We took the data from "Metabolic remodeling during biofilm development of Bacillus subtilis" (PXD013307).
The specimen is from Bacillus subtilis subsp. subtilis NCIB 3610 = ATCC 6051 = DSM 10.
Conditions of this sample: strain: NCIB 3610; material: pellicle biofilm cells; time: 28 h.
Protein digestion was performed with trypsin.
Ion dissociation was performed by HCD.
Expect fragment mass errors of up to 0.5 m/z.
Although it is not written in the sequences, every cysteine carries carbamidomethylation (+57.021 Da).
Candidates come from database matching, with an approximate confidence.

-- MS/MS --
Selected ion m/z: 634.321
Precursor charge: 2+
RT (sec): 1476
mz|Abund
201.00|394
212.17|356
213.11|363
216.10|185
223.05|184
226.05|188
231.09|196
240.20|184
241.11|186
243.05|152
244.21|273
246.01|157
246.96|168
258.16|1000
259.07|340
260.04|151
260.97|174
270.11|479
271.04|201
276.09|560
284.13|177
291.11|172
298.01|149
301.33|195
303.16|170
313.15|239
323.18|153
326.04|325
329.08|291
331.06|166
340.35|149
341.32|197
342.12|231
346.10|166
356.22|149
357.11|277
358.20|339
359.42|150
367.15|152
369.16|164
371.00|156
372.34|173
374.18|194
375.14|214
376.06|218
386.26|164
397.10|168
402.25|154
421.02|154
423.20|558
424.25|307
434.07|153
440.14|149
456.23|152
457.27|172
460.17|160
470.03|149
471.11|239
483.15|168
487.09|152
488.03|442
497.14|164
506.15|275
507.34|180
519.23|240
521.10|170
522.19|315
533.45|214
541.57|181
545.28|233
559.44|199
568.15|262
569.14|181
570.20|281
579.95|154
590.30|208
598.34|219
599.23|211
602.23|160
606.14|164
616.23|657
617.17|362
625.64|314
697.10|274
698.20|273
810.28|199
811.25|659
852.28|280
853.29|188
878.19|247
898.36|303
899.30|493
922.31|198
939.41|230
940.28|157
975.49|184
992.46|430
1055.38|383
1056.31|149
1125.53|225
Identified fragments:
y3 +FEK 423.20
y4 +V 522.19
y8 992.46
b4-H2O 487.09
b5-NH3 616.23
y2 or b2 276.09
y8-NH3 or b8-NH3 975.49
precursor-H2O^2 625.64
Candidate peptides:
1) M(+15.99)KNDQIVFEK (good, 90%)
Modified residues: oxidation on M1; Chemical formula: C55H90N14O18S; Theoretical neutral mass: 1266.6278 Da; Explained intensity: 13%; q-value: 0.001; From protein: Uncharacterized protein YbfF (ybfF, O31446); Measured neutral mass: 1266.627 Da; Stretches of unproven order: M1-K2, N3-I6, F8-K10